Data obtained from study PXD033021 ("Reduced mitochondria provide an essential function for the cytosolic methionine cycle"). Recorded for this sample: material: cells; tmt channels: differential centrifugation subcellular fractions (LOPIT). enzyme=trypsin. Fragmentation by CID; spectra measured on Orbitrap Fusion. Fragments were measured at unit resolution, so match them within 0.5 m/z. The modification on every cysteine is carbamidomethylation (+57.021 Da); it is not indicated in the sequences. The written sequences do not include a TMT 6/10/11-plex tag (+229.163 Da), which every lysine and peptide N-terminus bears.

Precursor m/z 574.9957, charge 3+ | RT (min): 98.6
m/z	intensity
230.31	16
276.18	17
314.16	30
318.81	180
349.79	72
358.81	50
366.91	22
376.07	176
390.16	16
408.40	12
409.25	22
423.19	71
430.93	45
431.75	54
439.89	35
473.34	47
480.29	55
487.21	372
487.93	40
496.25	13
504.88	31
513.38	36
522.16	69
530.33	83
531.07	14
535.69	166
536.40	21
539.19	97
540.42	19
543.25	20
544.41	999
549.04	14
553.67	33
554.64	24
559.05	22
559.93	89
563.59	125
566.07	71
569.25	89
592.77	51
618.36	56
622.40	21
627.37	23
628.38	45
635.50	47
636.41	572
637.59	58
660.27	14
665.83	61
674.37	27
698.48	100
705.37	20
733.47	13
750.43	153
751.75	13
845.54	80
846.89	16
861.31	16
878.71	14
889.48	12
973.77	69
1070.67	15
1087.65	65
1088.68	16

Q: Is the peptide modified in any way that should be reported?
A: None to report.

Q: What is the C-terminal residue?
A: K, lysine.

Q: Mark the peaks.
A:
- y2, 539.19
- y3, 636.41
- y3++, 318.81
- y4, 750.43
- y4++, 376.07
- y5++, 439.89
- y6++, 513.38
- y8++, 622.40
- b2, 480.29
- b3, 627.37
- b4, 698.48
- b4++, 349.79
- b5, 845.54
- b5++, 423.19
- b6++, 487.21
- b7, 1087.65
- b7++, 544.41
- b8++, 592.77
- b9++, 674.37
- y3-H2O, 618.36
- b7-H2O++ or b7-NH3++, 535.69
- precursor-H2O+++, 569.25
- y3 isotope, 637.59
- b7 isotope, 1088.68

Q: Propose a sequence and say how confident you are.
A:
1) LHFAFQNPYK [0.99]